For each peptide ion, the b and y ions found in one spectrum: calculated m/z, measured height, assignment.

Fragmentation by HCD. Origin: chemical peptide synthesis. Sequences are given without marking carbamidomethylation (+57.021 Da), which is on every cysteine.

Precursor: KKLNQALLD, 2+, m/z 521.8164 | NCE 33
MZ: 134.045 | rel: 13 | id: y1
MZ: 247.129 | rel: 85 | id: y2
MZ: 257.197 | rel: 9 | id: b2
MZ: 306.695 | rel: 2 | id: b5²⁺
MZ: 342.214 | rel: 23 | id: b6²⁺
MZ: 360.213 | rel: 3 | id: y3
MZ: 370.281 | rel: 12 | id: b3
MZ: 398.756 | rel: 47 | id: b7²⁺
MZ: 455.298 | rel: 15 | id: b8²⁺
MZ: 484.324 | rel: 5 | id: b4
MZ: 612.383 | rel: 12 | id: b5
MZ: 683.420 | rel: 40 | id: b6
MZ: 796.504 | rel: 100 | id: b7
MZ: 909.588 | rel: 7 | id: b8
MZ: 914.531 | rel: 2 | id: y8

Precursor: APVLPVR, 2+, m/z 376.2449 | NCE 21
MZ: 169.097 | rel: 17 | id: b2
MZ: 175.119 | rel: 2 | id: y1
MZ: 268.166 | rel: 10 | id: b3
MZ: 340.726 | rel: 100 | id: y6²⁺
MZ: 371.240 | rel: 32 | id: y3
MZ: 381.250 | rel: 6 | id: b4
MZ: 484.324 | rel: 25 | id: y4
MZ: 583.393 | rel: 30 | id: y5
MZ: 680.445 | rel: 4 | id: y6

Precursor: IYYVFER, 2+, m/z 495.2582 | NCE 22
MZ: 175.119 | rel: 1 | id: y1
MZ: 277.155 | rel: 33 | id: b2
MZ: 304.162 | rel: 1 | id: y2
MZ: 357.184 | rel: 3 | id: y5²⁺
MZ: 438.716 | rel: 3 | id: y6²⁺
MZ: 440.218 | rel: 7 | id: b3
MZ: 451.230 | rel: 12 | id: y3
MZ: 539.286 | rel: 1 | id: b4
MZ: 550.298 | rel: 18 | id: y4
MZ: 713.362 | rel: 100 | id: y5
MZ: 876.425 | rel: 20 | id: y6

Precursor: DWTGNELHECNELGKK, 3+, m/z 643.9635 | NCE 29
MZ: 147.113 | rel: 10 | id: y1
MZ: 275.208 | rel: 4 | id: y2
MZ: 302.114 | rel: 22 | id: b2
MZ: 332.229 | rel: 6 | id: y3
MZ: 403.161 | rel: 2 | id: b3
MZ: 445.313 | rel: 4 | id: y4
MZ: 557.769 | rel: 6 | id: y9²⁺
MZ: 614.311 | rel: 10 | id: y10²⁺
MZ: 678.832 | rel: 4 | id: y11²⁺
MZ: 688.399 | rel: 2 | id: y6
MZ: 735.854 | rel: 7 | id: y12²⁺
MZ: 764.365 | rel: 41 | id: y13²⁺
MZ: 814.888 | rel: 100 | id: y14²⁺
MZ: 848.429 | rel: 4 | id: y7
MZ: 977.472 | rel: 9 | id: y8
MZ: 1114.531 | rel: 10 | id: y9
MZ: 1227.615 | rel: 2 | id: y10

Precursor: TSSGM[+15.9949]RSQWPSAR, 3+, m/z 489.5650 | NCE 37
MZ: 175.119 | rel: 31 | id: y1
MZ: 189.087 | rel: 21 | id: b2
MZ: 215.624 | rel: 10 | id: y4²⁺
MZ: 246.156 | rel: 5 | id: y2
MZ: 333.188 | rel: 15 | id: y3
MZ: 430.241 | rel: 100 | id: y4
MZ: 494.260 | rel: 10 | id: y8²⁺
MZ: 596.288 | rel: 10 | id: y10²⁺
MZ: 616.320 | rel: 23 | id: y5
MZ: 639.804 | rel: 25 | id: y11²⁺
MZ: 683.320 | rel: 10 | id: y12²⁺
MZ: 744.379 | rel: 8 | id: y6
MZ: 831.411 | rel: 16 | id: y7
MZ: 851.368 | rel: 5 | id: b8